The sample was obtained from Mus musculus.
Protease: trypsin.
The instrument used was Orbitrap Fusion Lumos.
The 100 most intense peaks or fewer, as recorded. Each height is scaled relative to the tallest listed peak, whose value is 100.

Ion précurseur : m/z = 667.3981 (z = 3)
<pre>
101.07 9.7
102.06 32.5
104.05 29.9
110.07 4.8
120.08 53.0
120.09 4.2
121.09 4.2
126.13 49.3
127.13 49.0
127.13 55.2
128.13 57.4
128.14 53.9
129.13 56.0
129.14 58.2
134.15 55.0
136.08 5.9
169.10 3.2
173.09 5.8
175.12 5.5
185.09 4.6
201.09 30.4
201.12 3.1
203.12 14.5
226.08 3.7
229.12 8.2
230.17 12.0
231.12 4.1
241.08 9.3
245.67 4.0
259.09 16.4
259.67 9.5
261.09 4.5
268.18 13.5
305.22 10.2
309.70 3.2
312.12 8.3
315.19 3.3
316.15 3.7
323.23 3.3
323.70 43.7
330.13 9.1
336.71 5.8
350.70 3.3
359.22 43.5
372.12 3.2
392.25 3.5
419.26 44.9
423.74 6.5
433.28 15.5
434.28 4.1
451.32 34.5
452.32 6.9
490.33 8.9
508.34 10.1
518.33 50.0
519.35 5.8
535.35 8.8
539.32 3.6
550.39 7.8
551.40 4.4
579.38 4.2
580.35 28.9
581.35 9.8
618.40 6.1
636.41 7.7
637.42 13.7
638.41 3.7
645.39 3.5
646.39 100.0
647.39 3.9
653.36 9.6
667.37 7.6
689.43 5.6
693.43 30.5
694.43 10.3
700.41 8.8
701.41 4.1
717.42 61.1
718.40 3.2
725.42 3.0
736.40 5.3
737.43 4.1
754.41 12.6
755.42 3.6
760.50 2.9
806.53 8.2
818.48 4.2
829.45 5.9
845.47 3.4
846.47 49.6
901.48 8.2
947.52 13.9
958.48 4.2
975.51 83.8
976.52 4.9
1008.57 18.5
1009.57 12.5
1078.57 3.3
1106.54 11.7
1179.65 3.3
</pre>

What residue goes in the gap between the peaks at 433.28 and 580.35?
For a gap of 147.07, the match is phenylalanine (F), with residue mass 147.07.

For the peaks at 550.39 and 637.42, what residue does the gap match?
Delta = 87.03; match: serine (S) (residue mass 87.03).

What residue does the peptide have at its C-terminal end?
Lysine, K.

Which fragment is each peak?
451.32 [y1], 550.39 [y2], 637.42 [y3], 433.28 [b1], 580.35 [b2], 693.43 [b3], 1008.57 [b6], 101.07 [Q immonium], 120.08 [F immonium], 305.22 [intact tag], 126.13 [reporter], 127.13 [reporter], 127.13 [reporter], 128.13 [reporter], 128.14 [reporter], 129.13 [reporter], 129.14 [reporter], 134.15 [reporter], 121.09 [F immonium isotope], 434.28 [b1 isotope], 452.32 [y1 isotope], 551.40 [y2 isotope], 581.35 [b2 isotope], 694.43 [b3 isotope], 1009.57 [b6 isotope]

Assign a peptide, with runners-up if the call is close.
(tmtpro)-QFLLSDINQSVK(tmtpro)
Match confidence: 99%

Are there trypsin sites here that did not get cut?
It has none.

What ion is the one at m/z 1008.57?
The ion b6 gives the peak at m/z 1008.57; it corresponds to the first 6 residues (QFLLSD), charge 1+.

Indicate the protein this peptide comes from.
Phenylalanine--tRNA ligase, mitochondrial (Fars2, Q99M01), residues 342 to 353.

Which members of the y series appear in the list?
y1, y2 and y3.